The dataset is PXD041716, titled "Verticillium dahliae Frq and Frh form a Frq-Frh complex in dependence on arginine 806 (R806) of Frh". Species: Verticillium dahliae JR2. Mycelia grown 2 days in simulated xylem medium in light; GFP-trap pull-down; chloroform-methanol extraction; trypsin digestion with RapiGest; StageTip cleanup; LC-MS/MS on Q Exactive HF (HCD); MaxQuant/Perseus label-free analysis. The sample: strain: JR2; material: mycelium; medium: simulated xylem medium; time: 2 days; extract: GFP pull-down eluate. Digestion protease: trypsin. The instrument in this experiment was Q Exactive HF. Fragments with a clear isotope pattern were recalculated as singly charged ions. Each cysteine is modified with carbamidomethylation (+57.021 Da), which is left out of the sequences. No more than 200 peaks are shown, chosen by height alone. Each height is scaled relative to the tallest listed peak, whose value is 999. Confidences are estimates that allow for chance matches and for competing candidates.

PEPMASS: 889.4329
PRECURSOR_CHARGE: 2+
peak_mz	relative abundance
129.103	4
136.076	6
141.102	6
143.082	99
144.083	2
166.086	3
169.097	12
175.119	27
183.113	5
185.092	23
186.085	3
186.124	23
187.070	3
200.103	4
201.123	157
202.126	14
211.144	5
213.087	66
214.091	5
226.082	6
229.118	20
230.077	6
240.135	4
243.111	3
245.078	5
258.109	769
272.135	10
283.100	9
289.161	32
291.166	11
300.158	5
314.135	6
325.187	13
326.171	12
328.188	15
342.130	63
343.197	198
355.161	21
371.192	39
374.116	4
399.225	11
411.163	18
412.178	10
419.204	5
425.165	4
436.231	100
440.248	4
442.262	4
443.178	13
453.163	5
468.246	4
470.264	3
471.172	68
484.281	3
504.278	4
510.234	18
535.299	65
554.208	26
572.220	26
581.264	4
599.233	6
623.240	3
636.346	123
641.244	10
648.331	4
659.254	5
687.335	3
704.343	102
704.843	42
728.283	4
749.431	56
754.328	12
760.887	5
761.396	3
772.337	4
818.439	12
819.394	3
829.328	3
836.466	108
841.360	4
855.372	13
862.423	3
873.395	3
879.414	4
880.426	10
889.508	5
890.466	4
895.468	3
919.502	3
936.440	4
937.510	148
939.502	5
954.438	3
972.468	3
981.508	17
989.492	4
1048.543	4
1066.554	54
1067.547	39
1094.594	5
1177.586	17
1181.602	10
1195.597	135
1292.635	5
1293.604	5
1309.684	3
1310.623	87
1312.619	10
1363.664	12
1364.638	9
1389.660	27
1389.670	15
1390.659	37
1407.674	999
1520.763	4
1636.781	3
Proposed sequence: AADIPDEETSLTVFNR
Confidence: secure, 99%
Molecular formula: C76H120N20O29; Precursor error: -1.0 ppm; From protein: Heat shock protein Hsp88 (BJF96_g2480, A0A2J8CB36); Precursor neutral mass: 1776.851 Da
Peaks accounted for: b2 = 143.08; b2 isotope = 144.08; y1 = 175.12; int(SL-H2O) = 183.11; int(PD-CO) = 185.09; int(AD) = 187.07; int(SL) = 201.12; int(SL) isotope = 202.13; int(IP) = 211.14; int(PD) = 213.09; int(PD) isotope = 214.09; int(DI) = 229.12; int(DE) = 245.08; b3 = 258.11; y2-NH3 = 272.14; y2 = 289.16; int(ADI) = 300.16; int(DIP) = 326.17; int(PDE) = 342.13; a4 = 343.20; b4 = 371.19; y3-NH3 = 419.20; y3 = 436.23; a5 = 440.25; b5 = 468.25; int(PDEE) = 471.17; y4 = 535.30; int(PDEET) = 572.22; y5 = 636.35; int(PDEETS) = 659.25; y12^2 = 704.34; y12^2 isotope = 704.84; y6 = 749.43; y13^2 = 760.89; y7 = 836.47; b8 = 841.36; prec-H2O^2 = 880.43; y8-H2O = 919.50; y8 = 937.51; y9-H2O = 1048.54; y9 = 1066.55; y10-H2O = 1177.59; y10 = 1195.60; y11-NH3 = 1293.60; y11 = 1310.62; y12-H2O = 1389.66; y12-NH3 = 1390.66; y12 = 1407.67; y13 = 1520.76